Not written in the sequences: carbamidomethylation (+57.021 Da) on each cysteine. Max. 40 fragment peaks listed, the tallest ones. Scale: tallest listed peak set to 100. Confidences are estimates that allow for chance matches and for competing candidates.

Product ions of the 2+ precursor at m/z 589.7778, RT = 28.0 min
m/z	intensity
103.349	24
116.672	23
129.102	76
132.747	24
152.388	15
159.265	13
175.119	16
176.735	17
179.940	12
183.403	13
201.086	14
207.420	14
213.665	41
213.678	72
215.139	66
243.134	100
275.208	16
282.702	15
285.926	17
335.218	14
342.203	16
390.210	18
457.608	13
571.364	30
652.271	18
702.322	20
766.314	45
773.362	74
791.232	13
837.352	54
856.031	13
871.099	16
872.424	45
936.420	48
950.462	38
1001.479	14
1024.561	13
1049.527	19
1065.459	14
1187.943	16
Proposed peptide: IEVANM[Oxidation]DGTGR
Assignment confidence: almost certain
Calculated mass: 1177.5397 Da
Share of listed intensity explained: 39%
Cleavages seen: 7 of 10
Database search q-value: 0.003
Source protein: Prolow-density lipoprotein receptor-related protein 1 (Lrp1, A0A2B4SF45)
Species: Stylophora pistillata
Neutral mass: 1177.541 Da
Stretches of unproven order: M6-D7, G8-G10
Assignments:
ion	m/z
y1	175.12
a2	215.14
b2	243.13
b3	342.20
y4	390.21
y6	652.27
y7	766.31
y8	837.35
y9-64	872.42
y9	936.42
y10	1065.46

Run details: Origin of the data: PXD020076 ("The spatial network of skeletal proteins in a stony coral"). The sample was prepared from Stylophora pistillata. Recorded for this sample: material: skeleton (cleaned skeletal powder); treatment: BS3 cross-linking; extract: EDTA-soluble skeletal organic matrix. Protease: trypsin. The instrument in this experiment was Q Exactive HF.